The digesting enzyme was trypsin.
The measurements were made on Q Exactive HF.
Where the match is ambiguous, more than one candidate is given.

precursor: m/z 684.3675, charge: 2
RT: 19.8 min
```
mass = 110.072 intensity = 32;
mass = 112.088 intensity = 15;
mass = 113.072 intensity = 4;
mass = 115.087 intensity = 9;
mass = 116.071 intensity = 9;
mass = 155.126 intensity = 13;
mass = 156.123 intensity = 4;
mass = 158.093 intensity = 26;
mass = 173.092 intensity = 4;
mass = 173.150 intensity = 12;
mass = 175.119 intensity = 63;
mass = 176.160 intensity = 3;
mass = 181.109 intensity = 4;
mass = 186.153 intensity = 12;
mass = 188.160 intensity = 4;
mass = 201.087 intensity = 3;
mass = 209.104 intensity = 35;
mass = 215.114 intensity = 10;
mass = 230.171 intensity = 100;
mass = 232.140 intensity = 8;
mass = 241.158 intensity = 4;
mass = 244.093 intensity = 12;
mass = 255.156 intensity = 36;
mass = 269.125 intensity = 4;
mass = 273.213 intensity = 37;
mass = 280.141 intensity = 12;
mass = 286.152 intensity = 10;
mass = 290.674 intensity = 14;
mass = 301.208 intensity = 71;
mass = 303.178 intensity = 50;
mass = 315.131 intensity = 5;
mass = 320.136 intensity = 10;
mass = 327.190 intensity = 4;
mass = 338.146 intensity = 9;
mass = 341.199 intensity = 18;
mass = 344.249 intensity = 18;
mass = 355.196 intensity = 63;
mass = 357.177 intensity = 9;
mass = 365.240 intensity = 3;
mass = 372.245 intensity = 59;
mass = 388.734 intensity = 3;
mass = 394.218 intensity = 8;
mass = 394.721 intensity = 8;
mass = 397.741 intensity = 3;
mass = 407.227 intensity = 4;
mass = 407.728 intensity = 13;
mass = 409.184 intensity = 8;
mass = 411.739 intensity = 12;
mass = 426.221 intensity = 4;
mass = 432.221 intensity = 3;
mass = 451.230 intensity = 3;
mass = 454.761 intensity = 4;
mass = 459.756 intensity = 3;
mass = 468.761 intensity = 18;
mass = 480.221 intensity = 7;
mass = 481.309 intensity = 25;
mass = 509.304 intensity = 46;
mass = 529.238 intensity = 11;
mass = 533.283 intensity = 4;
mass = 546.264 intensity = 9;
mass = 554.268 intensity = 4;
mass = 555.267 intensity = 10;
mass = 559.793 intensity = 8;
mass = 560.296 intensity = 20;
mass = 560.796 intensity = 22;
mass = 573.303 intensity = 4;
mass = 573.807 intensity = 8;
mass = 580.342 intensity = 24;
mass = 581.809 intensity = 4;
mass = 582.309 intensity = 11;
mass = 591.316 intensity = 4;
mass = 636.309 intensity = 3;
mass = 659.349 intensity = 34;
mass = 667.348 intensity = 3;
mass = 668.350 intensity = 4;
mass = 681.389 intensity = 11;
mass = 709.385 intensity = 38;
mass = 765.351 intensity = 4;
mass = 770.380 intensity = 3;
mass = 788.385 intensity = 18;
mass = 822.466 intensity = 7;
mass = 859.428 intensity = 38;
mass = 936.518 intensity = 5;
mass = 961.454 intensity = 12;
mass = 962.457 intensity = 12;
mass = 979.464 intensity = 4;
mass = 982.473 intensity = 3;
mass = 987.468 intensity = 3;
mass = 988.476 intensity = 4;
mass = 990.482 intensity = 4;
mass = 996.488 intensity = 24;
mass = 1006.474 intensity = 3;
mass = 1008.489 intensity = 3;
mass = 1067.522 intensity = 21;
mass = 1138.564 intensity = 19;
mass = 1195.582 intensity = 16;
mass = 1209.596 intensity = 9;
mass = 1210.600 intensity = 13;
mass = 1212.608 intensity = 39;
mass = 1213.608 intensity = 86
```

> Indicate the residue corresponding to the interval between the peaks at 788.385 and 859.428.
Observed difference: 71.043. Matching residue: alanine (A). Residue mass: 71.037.

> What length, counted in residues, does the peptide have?
It has 11 residues.

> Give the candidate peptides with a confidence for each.
[+229.1629]-AAHAEINEAGR
Confidence: 0.99

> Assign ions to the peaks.
| m/z | ion |
|---|---|
| 110.072 | H immonium |
| 112.088 | R-17 immonium |
| 158.093 | y1-17 |
| 173.092 | AE-28 internal |
| 175.119 | y1 |
| 181.109 | AH-28 internal |
| 201.087 | AE internal |
| 209.104 | AH internal |
| 215.114 | y2-17 |
| 230.171 | cleaved tag |
| 232.140 | y2 |
| 244.093 | NE internal |
| 273.213 | a1 |
| 280.141 | AHA internal |
| 286.152 | y3-17 |
| 301.208 | b1 |
| 303.178 | y3 |
| 315.131 | NEA internal |
| 320.136 | HAE-18 internal |
| 338.146 | HAE internal |
| 344.249 | a2 |
| 355.196 | b5(2+) |
| 357.177 | EIN internal |
| 372.245 | b2 |
| 409.184 | AHAE internal |
| 411.739 | b6(2+) |
| 432.221 | y4 |
| 451.230 | HAEI internal |
| 459.756 | b7-18(2+) |
| 468.761 | b7(2+) |
| 481.309 | a3 |
| 509.304 | b3 |
| 529.238 | y5-17 |
| 533.283 | b8(2+) |
| 546.264 | y5 |
| 559.793 | b9-18(2+) |
| 580.342 | b4 |
| 659.349 | y6 |
| 681.389 | a5 |
| 709.385 | b5 |
| 770.380 | y7-18 |
| 788.385 | y7 |
| 822.466 | b6 |
| 859.428 | y8 |
| 936.518 | b7 |
| 979.464 | y9-17 |
| 996.488 | y9 |
| 1067.522 | y10 |

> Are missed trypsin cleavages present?
It has none.